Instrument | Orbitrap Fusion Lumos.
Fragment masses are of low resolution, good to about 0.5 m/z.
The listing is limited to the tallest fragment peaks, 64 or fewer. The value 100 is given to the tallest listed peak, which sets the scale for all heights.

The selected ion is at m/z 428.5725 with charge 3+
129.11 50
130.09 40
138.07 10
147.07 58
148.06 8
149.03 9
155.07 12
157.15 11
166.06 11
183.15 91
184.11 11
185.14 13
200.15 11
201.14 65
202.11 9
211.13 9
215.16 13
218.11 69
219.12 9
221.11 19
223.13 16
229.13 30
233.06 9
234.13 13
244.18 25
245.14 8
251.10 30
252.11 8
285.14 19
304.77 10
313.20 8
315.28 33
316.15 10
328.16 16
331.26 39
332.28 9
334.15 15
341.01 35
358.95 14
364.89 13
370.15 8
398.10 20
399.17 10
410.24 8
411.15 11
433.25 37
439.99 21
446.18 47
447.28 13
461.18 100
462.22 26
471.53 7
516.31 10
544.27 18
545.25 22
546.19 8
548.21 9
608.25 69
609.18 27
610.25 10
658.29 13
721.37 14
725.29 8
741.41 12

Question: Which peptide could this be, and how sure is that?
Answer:
  EVLHM(+15.99)LVDLAK [99%]

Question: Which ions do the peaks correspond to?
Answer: 147.07 [y1+ +K], 218.11 [y2+ +A], 331.26 [y3+ +L], 446.18 [y4+ +D], 545.25 [y5+ +V], 658.29 [y6+ +L], 471.53 [y8++ +HM(+15.99)], 229.13 [b2+ +EV], 370.15 [b6++], 129.11 [y1-H2O+], 313.20 [y3-H2O+], 461.18 [b4-H2O+], 608.25 [b5-H2O+], 304.77 [b5-H2O++], 721.37 [b6-H2O+], 201.14 [a2+], 447.28 [y4+ isotope], 462.22 [b4-H2O+ isotope], 546.19 [y5+ isotope], 609.18 [b5-H2O+ isotope]

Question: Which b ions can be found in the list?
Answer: b2 and b6.

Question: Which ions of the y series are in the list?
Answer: y1, y2, y3, y4, y5, y6 and y8.

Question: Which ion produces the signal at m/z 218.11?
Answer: m/z 218.11, ion y2+, the last 2 residues (AK), charge 1+.

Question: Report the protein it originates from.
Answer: Glucose-6-phosphate isomerase (Gpi, Q6P6V0), residues 63 to 73.